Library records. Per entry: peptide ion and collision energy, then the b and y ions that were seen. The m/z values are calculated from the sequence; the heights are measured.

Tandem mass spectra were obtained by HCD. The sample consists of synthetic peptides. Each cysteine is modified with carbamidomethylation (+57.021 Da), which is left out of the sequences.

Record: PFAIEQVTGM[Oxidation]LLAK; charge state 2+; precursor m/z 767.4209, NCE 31
147.113, Intensität 10 = y1;
218.150, Intensität 14 = y2;
245.128, Intensität 52 = b2;
316.166, Intensität 100 = b3;
331.234, Intensität 7 = y3;
429.250, Intensität 22 = b4;
444.318, Intensität 7 = y4;
558.292, Intensität 15 = b5;
591.353, Intensität 2 = y5;
648.375, Intensität 13 = y6;
686.351, Intensität 10 = b6;
718.895, Intensität 2 = y13(2+);
749.423, Intensität 29 = y7;
785.419, Intensität 9 = b7;
848.491, Intensität 17 = y8;
886.467, Intensität 2 = b8;
943.488, Intensität 3 = b9;
976.550, Intensität 15 = y9;
1090.524, Intensität 4 = b10;
1105.592, Intensität 27 = y10;
1203.608, Intensität 3 = b11;
1218.676, Intensität 11 = y11;
1289.713, Intensität 13 = y12;
1316.692, Intensität 2 = b12;
1436.782, Intensität 3 = y13

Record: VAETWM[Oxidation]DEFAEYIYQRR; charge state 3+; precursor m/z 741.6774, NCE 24
171.113, Intensität 72 = b2;
175.119, Intensität 2 = y1;
300.155, Intensität 26 = b3;
311.675, Intensität 2 = y4(2+);
401.203, Intensität 17 = b4;
449.748, Intensität 4 = y6(2+);
514.270, Intensität 2 = y7(2+);
549.788, Intensität 5 = y8(2+);
587.282, Intensität 4 = b5;
623.322, Intensität 11 = y9(2+);
687.844, Intensität 18 = y10(2+);
734.318, Intensität 2 = b6;
745.357, Intensität 48 = y11(2+);
818.875, Intensität 74 = y12(2+);
911.914, Intensität 95 = y13(2+);
962.438, Intensität 100 = y14(2+);
1026.960, Intensität 97 = y15(2+);
1062.478, Intensität 42 = y16(2+)

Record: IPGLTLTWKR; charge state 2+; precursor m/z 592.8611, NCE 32
175.119, Intensität 6 = y1;
211.144, Intensität 4 = b2;
268.166, Intensität 10 = b3;
303.214, Intensität 1 = y2;
352.216, Intensität 1 = y5(2+);
381.250, Intensität 2 = b4;
402.740, Intensität 1 = y6(2+);
459.282, Intensität 3 = y7(2+);
482.297, Intensität 2 = b5;
487.793, Intensität 5 = y8(2+);
489.293, Intensität 3 = y3;
536.319, Intensität 100 = y9(2+);
590.341, Intensität 8 = y4;
703.425, Intensität 9 = y5;
804.473, Intensität 18 = y6;
917.557, Intensität 4 = y7;
974.578, Intensität 21 = y8;
1010.603, Intensität 1 = b9;
1071.631, Intensität 9 = y9

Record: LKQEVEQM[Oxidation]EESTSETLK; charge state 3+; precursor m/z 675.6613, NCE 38
147.113, Intensität 45 = y1;
242.186, Intensität 40 = b2;
260.197, Intensität 30 = y2;
361.245, Intensität 49 = y3;
364.203, Intensität 3 = b6(2+);
370.245, Intensität 28 = b3;
428.232, Intensität 5 = b7(2+);
490.287, Intensität 17 = y4;
499.287, Intensität 17 = b4;
501.750, Intensität 3 = b8(2+);
577.319, Intensität 50 = y5;
598.356, Intensität 27 = b5;
678.367, Intensität 43 = y6;
727.398, Intensität 16 = b6;
765.399, Intensität 100 = y7;
855.457, Intensität 16 = b7;
894.441, Intensität 54 = y8;
956.446, Intensität 2 = y16(2+);
1002.492, Intensität 3 = b8;
1023.484, Intensität 38 = y9;
1170.519, Intensität 5 = y10

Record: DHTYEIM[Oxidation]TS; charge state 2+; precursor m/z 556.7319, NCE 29
106.050, Intensität 18 = y1;
207.098, Intensität 83 = y2;
253.093, Intensität 43 = b2;
323.627, Intensität 2 = b5(2+);
354.133, Intensität 30 = y3;
354.141, Intensität 30 = b3;
380.169, Intensität 6 = b6(2+);
453.687, Intensität 20 = b7(2+);
467.217, Intensität 4 = y4;
504.211, Intensität 3 = b8(2+);
517.204, Intensität 9 = b4;
646.247, Intensität 74 = b5;
759.323, Intensität 100 = y6;
759.331, Intensität 100 = b6;
860.371, Intensität 3 = y7;
906.366, Intensität 49 = b7

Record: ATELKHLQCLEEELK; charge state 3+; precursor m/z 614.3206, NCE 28
147.113, Intensität 26 = y1;
173.092, Intensität 42 = b2;
260.197, Intensität 50 = y2;
302.135, Intensität 39 = b3;
389.239, Intensität 6 = y3;
397.232, Intensität 2 = b7(2+);
415.219, Intensität 9 = b4;
460.723, Intensität 5 = y7(2+);
461.261, Intensität 13 = b8(2+);
518.282, Intensität 11 = y4;
524.753, Intensität 6 = y8(2+);
541.277, Intensität 9 = b9(2+);
581.295, Intensität 6 = y9(2+);
597.819, Intensität 10 = b10(2+);
647.325, Intensität 22 = y5;
649.824, Intensität 27 = y10(2+);
680.373, Intensität 6 = b6;
713.872, Intensität 33 = y11(2+);
726.861, Intensität 15 = b12(2+);
760.409, Intensität 19 = y6;
770.414, Intensität 52 = y12(2+);
791.383, Intensität 36 = b13(2+);
793.457, Intensität 10 = b7;
834.935, Intensität 100 = y13(2+);
847.925, Intensität 5 = b14(2+);
885.459, Intensität 22 = y14(2+);
920.439, Intensität 37 = y7;
1048.498, Intensität 12 = y8;
1081.546, Intensität 2 = b9;
1161.582, Intensität 9 = y9;
1298.641, Intensität 5 = y10

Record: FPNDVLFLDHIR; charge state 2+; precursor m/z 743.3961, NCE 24
175.119, Intensität 11 = y1;
245.128, Intensität 11 = b2;
288.203, Intensität 7 = y2;
359.171, Intensität 7 = b3;
425.262, Intensität 34 = y3;
457.266, Intensität 1 = y7(2+);
474.198, Intensität 28 = b4;
506.801, Intensität 2 = y8(2+);
540.289, Intensität 24 = y4;
564.314, Intensität 1 = y9(2+);
573.267, Intensität 32 = b5;
621.336, Intensität 23 = y10(2+);
653.373, Intensität 24 = y5;
669.862, Intensität 100 = y11(2+);
686.351, Intensität 22 = b6;
800.441, Intensität 53 = y6;
833.419, Intensität 6 = b7;
913.525, Intensität 58 = y7;
946.503, Intensität 4 = b8;
1012.594, Intensität 17 = y8;
1061.530, Intensität 11 = b9;
1127.621, Intensität 9 = y9;
1198.589, Intensität 3 = b10;
1241.664, Intensität 19 = y10;
1311.673, Intensität 3 = b11;
1338.716, Intensität 2 = y11

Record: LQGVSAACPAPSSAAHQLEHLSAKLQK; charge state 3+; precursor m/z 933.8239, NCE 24
147.113, Intensität 1 = y1;
242.150, Intensität 34 = b2;
275.171, Intensität 2 = y2;
299.171, Intensität 23 = b3;
388.255, Intensität 3 = y3;
398.240, Intensität 23 = b4;
462.785, Intensität 1 = y8(2+);
485.272, Intensität 4 = b5;
516.350, Intensität 2 = y4;
556.309, Intensität 8 = b6;
583.848, Intensität 1 = y10(2+);
587.388, Intensität 1 = y5;
627.346, Intensität 9 = b7;
647.878, Intensität 1 = y11(2+);
674.420, Intensität 4 = y6;
716.407, Intensität 1 = y12(2+);
751.926, Intensität 1 = y13(2+);
753.362, Intensität 1 = b16(2+);
787.377, Intensität 13 = b8;
787.504, Intensität 1 = y7;
817.391, Intensität 1 = b17(2+);
830.960, Intensität 1 = y15(2+);
873.933, Intensität 1 = b18(2+);
874.476, Intensität 1 = y16(2+);
884.429, Intensität 1 = b9;
923.003, Intensität 21 = y17(2+);
924.562, Intensität 3 = y8;
938.455, Intensität 1 = b19(2+);
955.467, Intensität 2 = b10;
958.521, Intensität 5 = y18(2+);
1007.047, Intensität 100 = y19(2+);
1053.605, Intensität 2 = y9;
1063.526, Intensität 1 = b21(2+);
1087.063, Intensität 49 = y20(2+);
1107.042, Intensität 1 = b22(2+);
1122.581, Intensität 42 = y21(2+);
1142.561, Intensität 1 = b23(2+);
1158.100, Intensität 24 = y22(2+);
1166.689, Intensität 1 = y10;
1201.616, Intensität 72 = y23(2+);
1206.608, Intensität 2 = b24(2+);
1251.150, Intensität 5 = y24(2+);
1263.150, Intensität 1 = b25(2+);
1279.661, Intensität 36 = y25(2+);
1294.748, Intensität 1 = y11;
1327.179, Intensität 1 = b26(2+);
1431.807, Intensität 1 = y12;
1505.717, Intensität 1 = b16;
1844.998, Intensität 1 = y17

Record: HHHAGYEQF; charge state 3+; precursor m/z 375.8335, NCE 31
138.066, Intensität 2 = b2(2+);
166.086, Intensität 87 = y1;
206.596, Intensität 21 = b3(2+);
242.114, Intensität 36 = b4(2+);
270.625, Intensität 100 = b5(2+);
275.125, Intensität 84 = b2;
352.157, Intensität 95 = b6(2+);
412.184, Intensität 31 = b3;
416.678, Intensität 39 = b7(2+);
480.707, Intensität 2 = b8(2+);
483.221, Intensität 15 = b4;
540.243, Intensität 63 = b5;
703.306, Intensität 20 = b6;
832.349, Intensität 5 = b7